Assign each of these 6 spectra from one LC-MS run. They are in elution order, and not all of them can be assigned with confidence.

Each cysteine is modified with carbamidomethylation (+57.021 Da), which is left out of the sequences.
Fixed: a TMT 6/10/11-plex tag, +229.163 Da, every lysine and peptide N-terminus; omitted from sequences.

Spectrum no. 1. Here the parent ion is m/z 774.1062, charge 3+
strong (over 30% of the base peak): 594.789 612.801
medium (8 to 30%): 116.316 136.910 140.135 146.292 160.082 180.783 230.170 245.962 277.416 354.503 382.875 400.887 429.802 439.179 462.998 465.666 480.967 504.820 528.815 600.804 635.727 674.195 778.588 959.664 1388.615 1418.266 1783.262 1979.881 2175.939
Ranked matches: not identified

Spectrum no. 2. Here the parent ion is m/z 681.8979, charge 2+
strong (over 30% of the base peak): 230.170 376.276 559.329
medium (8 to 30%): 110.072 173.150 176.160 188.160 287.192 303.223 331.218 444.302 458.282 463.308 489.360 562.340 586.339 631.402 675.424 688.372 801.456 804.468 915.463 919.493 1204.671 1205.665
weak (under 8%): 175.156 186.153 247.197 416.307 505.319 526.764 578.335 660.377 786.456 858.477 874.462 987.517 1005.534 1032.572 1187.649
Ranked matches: {"TVEIEGEK": "40%", "TVEEIGEK": "30%"}
Annotated peaks for the first candidate:
y1	376.276
y2	505.319
y3	562.340
y5	804.468
y7	1032.572
b1	331.218
b3	559.329
b5	801.456
b6	858.477
b7	987.517
y5-18	786.456
a1	303.223
whole tag	230.170

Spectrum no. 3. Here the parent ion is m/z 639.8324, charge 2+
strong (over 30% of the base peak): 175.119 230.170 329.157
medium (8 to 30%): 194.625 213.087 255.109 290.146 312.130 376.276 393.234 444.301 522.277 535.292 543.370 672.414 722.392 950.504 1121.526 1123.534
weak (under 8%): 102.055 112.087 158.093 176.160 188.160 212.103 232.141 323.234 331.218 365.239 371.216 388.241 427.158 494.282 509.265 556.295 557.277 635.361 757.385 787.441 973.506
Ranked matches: no confident match

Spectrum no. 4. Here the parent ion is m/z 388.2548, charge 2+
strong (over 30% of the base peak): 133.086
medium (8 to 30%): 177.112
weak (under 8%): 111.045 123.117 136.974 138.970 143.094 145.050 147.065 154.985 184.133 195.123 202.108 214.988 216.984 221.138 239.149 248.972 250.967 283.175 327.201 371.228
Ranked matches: unknown

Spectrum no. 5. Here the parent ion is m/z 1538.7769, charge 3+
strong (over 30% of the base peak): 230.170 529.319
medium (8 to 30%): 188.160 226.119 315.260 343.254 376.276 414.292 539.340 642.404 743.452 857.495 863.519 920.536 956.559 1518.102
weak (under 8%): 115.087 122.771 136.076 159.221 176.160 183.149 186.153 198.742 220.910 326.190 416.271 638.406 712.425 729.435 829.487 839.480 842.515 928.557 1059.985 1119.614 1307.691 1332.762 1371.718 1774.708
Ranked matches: {"IADISQVYTQNAEM(+15.99)RPLGCCMILIGIDEEQGPQVYK": "45%", "IADISQVYTQNAEMRPLGCCM(+15.99)ILIGIDEEQGPQVYK": "45%"}
Organism: Mus musculus
Annotated peaks for the first candidate:
y1	376.276
y2	539.340
y3	638.406
y5	863.519
y6	920.536
b1	343.254
b2	414.292
b3	529.319
b4	642.404
b5	729.435
b6	857.495
b7	956.559
b8	1119.614
b6-18	839.480
a1	315.260
int PQ	226.119
Y immonium	136.076
whole tag	230.170

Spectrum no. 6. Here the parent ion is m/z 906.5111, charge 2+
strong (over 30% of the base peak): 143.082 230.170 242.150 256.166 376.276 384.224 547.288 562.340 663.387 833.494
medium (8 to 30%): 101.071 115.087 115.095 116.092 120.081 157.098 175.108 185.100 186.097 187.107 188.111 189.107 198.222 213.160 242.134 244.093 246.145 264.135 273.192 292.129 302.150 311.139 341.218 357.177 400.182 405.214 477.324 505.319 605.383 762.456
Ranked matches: unassigned

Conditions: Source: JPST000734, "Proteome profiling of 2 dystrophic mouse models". Sample: Mus musculus. Digest: trypsin. Which instrument and fragmentation? Q Exactive and HCD.